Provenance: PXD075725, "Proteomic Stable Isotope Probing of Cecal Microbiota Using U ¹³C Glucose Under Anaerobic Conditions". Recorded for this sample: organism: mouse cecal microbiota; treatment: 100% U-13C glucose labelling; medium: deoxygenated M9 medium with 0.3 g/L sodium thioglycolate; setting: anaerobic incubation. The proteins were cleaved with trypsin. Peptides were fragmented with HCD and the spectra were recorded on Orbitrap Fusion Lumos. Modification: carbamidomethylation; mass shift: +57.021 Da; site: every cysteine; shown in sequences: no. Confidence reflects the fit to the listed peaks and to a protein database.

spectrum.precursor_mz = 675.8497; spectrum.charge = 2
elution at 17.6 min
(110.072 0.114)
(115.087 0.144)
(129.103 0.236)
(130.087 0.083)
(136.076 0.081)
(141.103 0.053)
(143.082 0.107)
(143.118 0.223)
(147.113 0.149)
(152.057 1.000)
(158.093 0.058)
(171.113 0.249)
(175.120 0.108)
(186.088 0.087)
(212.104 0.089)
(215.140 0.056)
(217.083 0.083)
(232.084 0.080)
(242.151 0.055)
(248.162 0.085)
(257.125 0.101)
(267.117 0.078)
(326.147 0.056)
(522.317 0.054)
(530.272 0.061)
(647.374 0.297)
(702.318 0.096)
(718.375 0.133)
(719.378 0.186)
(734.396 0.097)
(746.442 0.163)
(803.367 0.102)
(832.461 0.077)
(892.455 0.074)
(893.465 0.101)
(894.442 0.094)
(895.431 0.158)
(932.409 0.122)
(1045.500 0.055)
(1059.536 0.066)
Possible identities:
* VAADTM[Oxidation]VGGATLTK: 99%
Share of listed intensity explained: 31%
Bonds covered: 6 of 13
Neutral mass: 1349.685 Da
Fragment annotation:
(110.072 0.114) none
(115.087 0.144) none
(129.103 0.236) y1-H2O
(130.087 0.083) y1-NH3
(136.076 0.081) none
(141.103 0.053) none
(143.082 0.107) none
(143.118 0.223) a2
(147.113 0.149) y1
(152.057 1.000) none
(158.093 0.058) none
(171.113 0.249) b2
(175.120 0.108) none
(186.088 0.087) internal-GGA
(212.104 0.089) none
(215.140 0.056) none
(217.083 0.083) none
(232.084 0.080) none
(242.151 0.055) b3
(248.162 0.085) y2
(257.125 0.101) none
(267.117 0.078) none
(326.147 0.056) none
(522.317 0.054) none
(530.272 0.061) none
(647.374 0.297) y7
(702.318 0.096) none
(718.375 0.133) none
(719.378 0.186) none
(734.396 0.097) none
(746.442 0.163) y8
(803.367 0.102) none
(832.461 0.077) none
(892.455 0.074) none
(893.465 0.101) none
(894.442 0.094) none
(895.431 0.158) none
(932.409 0.122) none
(1045.500 0.055) none
(1059.536 0.066) none